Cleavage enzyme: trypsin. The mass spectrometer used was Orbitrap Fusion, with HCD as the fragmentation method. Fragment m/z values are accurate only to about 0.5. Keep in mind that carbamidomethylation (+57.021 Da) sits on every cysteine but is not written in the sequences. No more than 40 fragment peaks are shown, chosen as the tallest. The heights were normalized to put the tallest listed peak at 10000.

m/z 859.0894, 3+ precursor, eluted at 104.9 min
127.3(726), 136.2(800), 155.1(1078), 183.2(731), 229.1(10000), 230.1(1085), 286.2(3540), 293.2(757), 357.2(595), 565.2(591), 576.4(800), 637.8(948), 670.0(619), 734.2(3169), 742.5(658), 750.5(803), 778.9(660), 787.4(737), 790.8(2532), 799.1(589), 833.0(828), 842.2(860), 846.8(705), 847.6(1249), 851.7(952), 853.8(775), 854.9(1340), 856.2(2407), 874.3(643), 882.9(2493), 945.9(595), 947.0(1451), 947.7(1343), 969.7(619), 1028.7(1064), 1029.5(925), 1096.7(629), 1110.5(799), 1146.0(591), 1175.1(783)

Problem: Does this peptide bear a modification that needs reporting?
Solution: None to report.

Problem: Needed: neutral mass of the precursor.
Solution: Evaluating 3 × (m/z − 1.00728) gives 2574.246 Da.

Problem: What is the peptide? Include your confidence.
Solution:
- RDDHLISGQEWELLAEYYAGPL, 0.99

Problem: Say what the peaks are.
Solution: {"imm. Y": 136.2, "y2": 229.1, "y3": 286.2, "y4": 357.2, "b14+++": 565.2, "b10++": 576.4, "b12++": 734.2, "b6": 750.5, "b13++": 790.8, "b14++": 846.8, "b15++": 882.9, "b16++": 947.0, "b17++": 1028.7, "b19++": 1146.0}

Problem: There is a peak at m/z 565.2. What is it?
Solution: At m/z 565.2 the ion is b14+++, which denotes the first 14 residues (RDDHLISGQEWELL), charge 3+.

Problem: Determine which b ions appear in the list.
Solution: b6, b10, b12, b13, b14, b15, b16, b17 and b19.